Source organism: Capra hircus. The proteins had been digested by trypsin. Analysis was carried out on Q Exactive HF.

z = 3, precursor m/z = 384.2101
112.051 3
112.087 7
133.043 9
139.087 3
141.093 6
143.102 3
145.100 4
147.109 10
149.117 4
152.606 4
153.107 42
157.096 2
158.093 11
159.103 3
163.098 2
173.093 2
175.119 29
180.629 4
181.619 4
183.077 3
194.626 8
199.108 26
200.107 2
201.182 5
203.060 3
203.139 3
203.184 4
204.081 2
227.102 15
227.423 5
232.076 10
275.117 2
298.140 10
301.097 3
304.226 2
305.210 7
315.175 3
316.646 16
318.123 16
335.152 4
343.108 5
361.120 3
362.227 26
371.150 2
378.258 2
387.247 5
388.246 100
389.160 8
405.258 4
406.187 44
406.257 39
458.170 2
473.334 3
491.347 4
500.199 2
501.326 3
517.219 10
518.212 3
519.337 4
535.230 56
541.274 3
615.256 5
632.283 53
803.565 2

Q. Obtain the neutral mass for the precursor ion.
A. (m/z − 1.00728) × 3 = 1149.608 Da.

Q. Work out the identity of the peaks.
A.
y1	175.119
y2	335.152
y3	406.187
y4	535.230
y5	632.283
y5 2+	316.646
b1	406.257
y1-NH3	158.093
y2-NH3	318.123
y3-NH3	389.160
y4-H2O	517.219
y5-NH3	615.256
a2	491.347
internal PE-CO	199.108
internal AC[Carbamidomethyl]-CO	204.081
internal PE	227.102
internal AC[Carbamidomethyl]	232.076
internal PEA	298.140
internal EAC[Carbamidomethyl]-H2O	343.108
internal EAC[Carbamidomethyl]	361.120
internal PEAC[Carbamidomethyl]	458.170
imm R-NH3	112.087
imm C(cam)	133.043

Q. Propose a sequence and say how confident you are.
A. [iTRAQ8plex]-TIPEAC[Carbamidomethyl]R
Conf.: very strong

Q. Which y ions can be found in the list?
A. y1, y2, y3, y4 and y5.